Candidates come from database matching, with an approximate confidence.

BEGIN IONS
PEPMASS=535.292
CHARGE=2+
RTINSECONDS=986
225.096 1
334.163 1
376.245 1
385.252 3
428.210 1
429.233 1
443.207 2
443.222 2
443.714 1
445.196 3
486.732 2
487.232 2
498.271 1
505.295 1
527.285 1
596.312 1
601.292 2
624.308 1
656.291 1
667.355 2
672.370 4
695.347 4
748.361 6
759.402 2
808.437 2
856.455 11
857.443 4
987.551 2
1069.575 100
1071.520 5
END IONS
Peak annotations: y6 (672.370), y7 +S (759.402), y8 +P (856.455), b6 (624.308), b7 +A (695.347), b8 +L (808.437), y9-17^2 (498.271), a7 (667.355), p (1069.575)
Call: GRPSPEALSR (prob. 90%)
Molecular formula: C44H76N16O15 | Explained intensity: 74% | Bonds covered: 6 of 9 | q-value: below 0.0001 | Protein: FtsZ-localized protein C (fzlC, A0A0H3C3S1) | Species: Caulobacter vibrioides | Precursor neutral mass: 1068.569 Da

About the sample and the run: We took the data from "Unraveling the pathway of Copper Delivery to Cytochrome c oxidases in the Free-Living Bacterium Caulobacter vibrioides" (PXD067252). The biological source of the sample is Caulobacter vibrioides NA1000. Experimental condition: strain: NA1000; material: whole cells. The protease here was trypsin. Mass spectrometer used: timsTOF Pro.